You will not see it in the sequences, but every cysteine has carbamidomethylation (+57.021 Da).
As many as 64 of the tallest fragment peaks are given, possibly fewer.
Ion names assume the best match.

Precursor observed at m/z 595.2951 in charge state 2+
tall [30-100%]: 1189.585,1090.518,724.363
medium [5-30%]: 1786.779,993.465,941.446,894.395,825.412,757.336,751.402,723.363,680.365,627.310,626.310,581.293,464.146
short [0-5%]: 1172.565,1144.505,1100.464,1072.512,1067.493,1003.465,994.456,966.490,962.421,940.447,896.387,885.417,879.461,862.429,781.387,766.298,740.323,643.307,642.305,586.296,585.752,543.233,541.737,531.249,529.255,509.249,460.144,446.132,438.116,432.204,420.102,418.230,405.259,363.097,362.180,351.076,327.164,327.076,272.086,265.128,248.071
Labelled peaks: 543.23 (y5), 642.31 (y6), 757.34 (y7), 894.40 (y8), 993.47 (y9), 1090.52 (y10), 885.42 (b8), 1072.51 (y10-H2O), 586.30 (precursor-H2O++), 1189.59 (precursor)
Plausible peptides:
1) VPVHDVTDASK and a sodium ion in place of a proton (+21.982 Da), position not fixed by the fragments [fairly confident]
Protein: Filamin-A (FLNA, P21333)
Organism: Homo sapiens

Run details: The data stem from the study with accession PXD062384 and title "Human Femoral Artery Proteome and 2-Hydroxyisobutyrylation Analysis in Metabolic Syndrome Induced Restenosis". Origin (species): Homo sapiens. The protein sample was treated with trypsin for digestion. Instrument | timsTOF Pro. Where isotope peaks gave a fragment's charge, it was converted to its singly charged m/z.